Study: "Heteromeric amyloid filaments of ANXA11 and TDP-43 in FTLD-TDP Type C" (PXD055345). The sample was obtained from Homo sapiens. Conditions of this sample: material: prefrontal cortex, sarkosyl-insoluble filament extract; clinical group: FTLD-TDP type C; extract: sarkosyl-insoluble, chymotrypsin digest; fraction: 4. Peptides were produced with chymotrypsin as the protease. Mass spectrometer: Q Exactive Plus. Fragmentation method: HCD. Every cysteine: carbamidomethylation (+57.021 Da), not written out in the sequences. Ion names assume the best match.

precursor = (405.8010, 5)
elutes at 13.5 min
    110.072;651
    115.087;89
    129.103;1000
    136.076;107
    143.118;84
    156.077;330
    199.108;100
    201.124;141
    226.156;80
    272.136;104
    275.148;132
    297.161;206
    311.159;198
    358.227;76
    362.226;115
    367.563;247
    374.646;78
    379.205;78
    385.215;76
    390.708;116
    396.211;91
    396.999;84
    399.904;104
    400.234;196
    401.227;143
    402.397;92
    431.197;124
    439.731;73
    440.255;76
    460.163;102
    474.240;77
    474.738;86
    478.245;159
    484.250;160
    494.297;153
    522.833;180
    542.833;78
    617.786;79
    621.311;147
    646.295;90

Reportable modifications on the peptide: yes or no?
Modifications to report: none.

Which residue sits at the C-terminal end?
Histidine (H)

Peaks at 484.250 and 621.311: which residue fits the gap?
Here the gap is 137.061, a match for histidine (H) with its residue mass of 137.059.

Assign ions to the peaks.
110.07  imm. H
156.08  y1
311.16  b5^2+
374.65  y6^2+
396.21  b7^2+
402.40  prec-NH3^5+
439.73  b8^2+
460.16  y4
474.24  b9-H2O^2+
474.74  b9-H2O^2+ isotope
484.25  b4
617.79  y11^2+
621.31  b5
646.30  y12^2+

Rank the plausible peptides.
TRPEHLGSSAKIKCSGCH
Match confidence: confident, 99%